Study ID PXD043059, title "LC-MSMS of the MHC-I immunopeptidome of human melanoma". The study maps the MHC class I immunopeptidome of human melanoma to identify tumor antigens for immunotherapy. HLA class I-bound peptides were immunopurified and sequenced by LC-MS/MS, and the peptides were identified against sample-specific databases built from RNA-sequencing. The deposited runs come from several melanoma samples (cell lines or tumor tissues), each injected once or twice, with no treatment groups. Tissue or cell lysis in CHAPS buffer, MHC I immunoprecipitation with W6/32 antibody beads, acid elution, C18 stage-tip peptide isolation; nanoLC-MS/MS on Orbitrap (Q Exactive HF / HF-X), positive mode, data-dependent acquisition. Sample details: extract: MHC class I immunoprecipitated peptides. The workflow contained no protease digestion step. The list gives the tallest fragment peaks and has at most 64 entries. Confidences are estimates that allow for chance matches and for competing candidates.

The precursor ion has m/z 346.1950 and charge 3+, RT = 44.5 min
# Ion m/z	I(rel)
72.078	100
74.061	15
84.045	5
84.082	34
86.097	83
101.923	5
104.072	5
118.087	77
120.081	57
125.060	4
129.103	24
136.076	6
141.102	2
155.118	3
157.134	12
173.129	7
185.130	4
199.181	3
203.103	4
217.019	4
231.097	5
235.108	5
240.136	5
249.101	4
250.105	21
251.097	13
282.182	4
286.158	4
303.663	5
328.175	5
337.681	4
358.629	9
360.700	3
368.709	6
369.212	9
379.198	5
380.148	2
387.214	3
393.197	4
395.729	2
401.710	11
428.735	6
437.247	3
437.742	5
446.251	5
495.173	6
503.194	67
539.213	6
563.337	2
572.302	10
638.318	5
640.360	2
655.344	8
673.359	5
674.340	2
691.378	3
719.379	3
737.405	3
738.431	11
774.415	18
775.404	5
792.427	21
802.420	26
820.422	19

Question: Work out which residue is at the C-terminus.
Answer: V (valine).

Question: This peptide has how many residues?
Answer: 9 residues.

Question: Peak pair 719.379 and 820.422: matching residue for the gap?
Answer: Between the peaks lies a gap of 101.043, matching threonine (T), for which the residue mass is 101.048.

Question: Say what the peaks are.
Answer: 74.061: Imm-T, 84.045: Imm-E-H2O, 84.082: Imm-K-NH3, 118.087: y1+, 120.081: Imm-F, 240.136: b2-H2O+, 369.212: b3-NH3+, 401.710: b7-H2O++, 572.302: b5+, 691.378: a6+, 719.379: b6+, 792.427: a7+, 802.420: b7-H2O+, 820.422: b7+

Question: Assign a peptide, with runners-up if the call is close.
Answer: KEKADFTVV
Confidence: 99%

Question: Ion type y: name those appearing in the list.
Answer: y1.

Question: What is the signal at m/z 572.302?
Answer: Peak m/z 572.302 -> b5+: the first 5 residues (KEKAD), charge 1+.

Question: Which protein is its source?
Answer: DNA ligase 3 (LIG3, P49916), residues 833 to 841.

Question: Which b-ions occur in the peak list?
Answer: b5, b6 and b7.